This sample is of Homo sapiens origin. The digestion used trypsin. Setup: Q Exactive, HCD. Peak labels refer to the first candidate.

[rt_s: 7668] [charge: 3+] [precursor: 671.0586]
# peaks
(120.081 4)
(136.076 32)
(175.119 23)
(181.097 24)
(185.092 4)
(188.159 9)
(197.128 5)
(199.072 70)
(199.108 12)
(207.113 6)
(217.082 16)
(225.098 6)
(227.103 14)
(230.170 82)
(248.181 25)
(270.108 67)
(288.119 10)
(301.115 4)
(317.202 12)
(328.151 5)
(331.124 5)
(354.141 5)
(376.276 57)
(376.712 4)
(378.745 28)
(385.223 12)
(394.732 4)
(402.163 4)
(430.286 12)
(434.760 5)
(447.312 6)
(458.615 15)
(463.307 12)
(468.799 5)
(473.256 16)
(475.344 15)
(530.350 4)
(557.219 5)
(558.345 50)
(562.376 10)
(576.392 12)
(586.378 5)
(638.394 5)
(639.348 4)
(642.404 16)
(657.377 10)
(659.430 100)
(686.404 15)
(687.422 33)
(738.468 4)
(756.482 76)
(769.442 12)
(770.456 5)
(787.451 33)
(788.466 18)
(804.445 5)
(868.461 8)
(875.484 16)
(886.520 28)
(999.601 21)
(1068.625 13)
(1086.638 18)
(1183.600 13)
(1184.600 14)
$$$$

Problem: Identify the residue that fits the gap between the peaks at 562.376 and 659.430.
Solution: Spacing 97.054 -> proline (P), residue mass 97.053.

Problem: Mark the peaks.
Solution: 376.276 (y1) | 475.344 (y2) | 562.376 (y3) | 659.430 (y4) | 788.466 (y5) | 317.202 (b1) | 430.286 (b2) | 558.345 (b3) | 686.404 (b4) | 787.451 (b5) | 886.520 (b6) | 999.601 (b7) | 1086.638 (b8) | 642.404 (y4-NH3) | 770.456 (y5-H2O) | 769.442 (b5-H2O) | 1068.625 (b8-H2O) | 530.350 (a3) | 354.141 (internal SHE) | 230.170 (cleaved tag)

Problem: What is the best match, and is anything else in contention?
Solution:
1) [TMT6plex]-SLQQTVLSHEPSVK[TMT6plex] (99%)